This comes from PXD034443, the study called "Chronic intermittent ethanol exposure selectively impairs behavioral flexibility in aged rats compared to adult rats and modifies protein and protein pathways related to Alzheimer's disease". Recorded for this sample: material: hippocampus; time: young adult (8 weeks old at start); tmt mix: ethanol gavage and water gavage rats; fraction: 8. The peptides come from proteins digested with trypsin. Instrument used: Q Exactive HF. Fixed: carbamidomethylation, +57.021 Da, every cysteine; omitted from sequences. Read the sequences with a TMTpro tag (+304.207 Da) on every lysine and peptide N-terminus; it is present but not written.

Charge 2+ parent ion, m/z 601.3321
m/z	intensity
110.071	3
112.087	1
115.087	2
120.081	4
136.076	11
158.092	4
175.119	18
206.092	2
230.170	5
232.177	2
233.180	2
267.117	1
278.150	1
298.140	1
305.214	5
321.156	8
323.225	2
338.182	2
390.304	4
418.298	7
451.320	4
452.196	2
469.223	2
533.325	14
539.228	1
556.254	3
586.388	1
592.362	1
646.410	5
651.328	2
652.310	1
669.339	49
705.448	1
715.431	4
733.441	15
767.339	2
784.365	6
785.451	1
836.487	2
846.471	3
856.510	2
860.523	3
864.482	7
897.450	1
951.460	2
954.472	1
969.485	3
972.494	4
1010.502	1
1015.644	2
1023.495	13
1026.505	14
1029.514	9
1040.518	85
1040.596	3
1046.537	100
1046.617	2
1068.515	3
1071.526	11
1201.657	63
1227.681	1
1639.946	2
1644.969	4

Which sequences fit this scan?
IDLSMYR
Certainty: 0.99

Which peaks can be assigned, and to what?
- 175.12: y1
- 338.18: y2
- 469.22: y3
- 556.25: y4
- 669.34: y5
- 784.37: y6
- 418.30: b1
- 533.33: b2
- 646.41: b3
- 733.44: b4
- 864.48: b5
- 158.09: y1-NH3
- 321.16: y2-NH3
- 452.20: y3-NH3
- 539.23: y4-NH3
- 651.33: y5-H2O
- 652.31: y5-NH3
- 767.34: y6-NH3
- 715.43: b4-H2O
- 846.47: b5-H2O
- 390.30: a1
- 705.45: a4
- 836.49: a5
- 1201.66: prec
- 112.09: imm. R-NH3
- 136.08: imm. Y
- 305.21: whole tag

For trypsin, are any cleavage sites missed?
There are none.

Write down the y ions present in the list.
y1, y2, y3, y4, y5 and y6.